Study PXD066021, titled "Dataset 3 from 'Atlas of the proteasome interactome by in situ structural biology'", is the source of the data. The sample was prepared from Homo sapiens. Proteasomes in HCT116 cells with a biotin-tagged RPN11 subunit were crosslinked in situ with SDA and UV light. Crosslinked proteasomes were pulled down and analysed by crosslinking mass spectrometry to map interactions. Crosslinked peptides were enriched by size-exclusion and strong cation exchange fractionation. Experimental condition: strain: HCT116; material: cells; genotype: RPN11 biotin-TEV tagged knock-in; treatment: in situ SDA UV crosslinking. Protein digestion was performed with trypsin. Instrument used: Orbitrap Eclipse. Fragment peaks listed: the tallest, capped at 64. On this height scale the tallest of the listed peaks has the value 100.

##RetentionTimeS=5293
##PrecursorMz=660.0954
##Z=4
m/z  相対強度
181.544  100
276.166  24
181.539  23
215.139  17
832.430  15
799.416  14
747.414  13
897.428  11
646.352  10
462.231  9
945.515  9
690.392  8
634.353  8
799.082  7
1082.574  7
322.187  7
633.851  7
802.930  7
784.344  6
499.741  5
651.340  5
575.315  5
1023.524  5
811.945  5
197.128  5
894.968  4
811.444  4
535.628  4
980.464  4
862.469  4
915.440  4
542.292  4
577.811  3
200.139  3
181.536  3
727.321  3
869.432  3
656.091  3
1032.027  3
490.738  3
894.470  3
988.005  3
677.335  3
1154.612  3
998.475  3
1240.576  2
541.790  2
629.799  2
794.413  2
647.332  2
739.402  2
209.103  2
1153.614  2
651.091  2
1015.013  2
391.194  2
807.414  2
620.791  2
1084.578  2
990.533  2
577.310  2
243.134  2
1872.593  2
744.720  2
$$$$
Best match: EIFMHSGLTQNLLAHIWALADTR (prob. 99%)
PTMs: none
Molecular formula: C119H185N33O33S
Intensity explained: 57%
Cleavages seen: 16 of 22
From protein: Epidermal growth factor receptor substrate 15-like 1 (EPS15L1, Q9UBC2)
Location: 301-323
Species: Homo sapiens
Measured neutral mass: 2636.352 Da
Matched peaks: y2 276.166, a2 215.139, y7 832.430, y21(3+) M+1 799.416, y13(2+) 747.414, b8-H2O 897.428, y6 646.352, y4 462.231, y8 945.515, y12(2+) 690.392, y11(2+) M+1 634.353, y21(3+) 799.082, y9 1082.574, internal LAH 322.187, y11(2+) 633.851, y14-NH3(2+) 802.930, b7-H2O 784.344, b9-H2O(2+) 499.741, y5 575.315, b18-NH3(2+) 1023.524, y14(2+) M+1 811.945, b16-H2O(2+) M+1 894.968, y14(2+) 811.444, b8 915.440, b6-H2O 727.321, b18(2+) 1032.027, b16-H2O(2+) 894.470, b17-NH3(2+) 988.005, b12-H2O(2+) 677.335, y10 M+1 1154.612, b9-H2O 998.475, b11-H2O 1240.576, y9(2+) 541.790, b11(2+) 629.799, internal AH 209.103, y10 1153.614, y3 391.194, b11-H2O(2+) 620.791, y18(2+) 990.533, y10(2+) 577.310, b2 243.134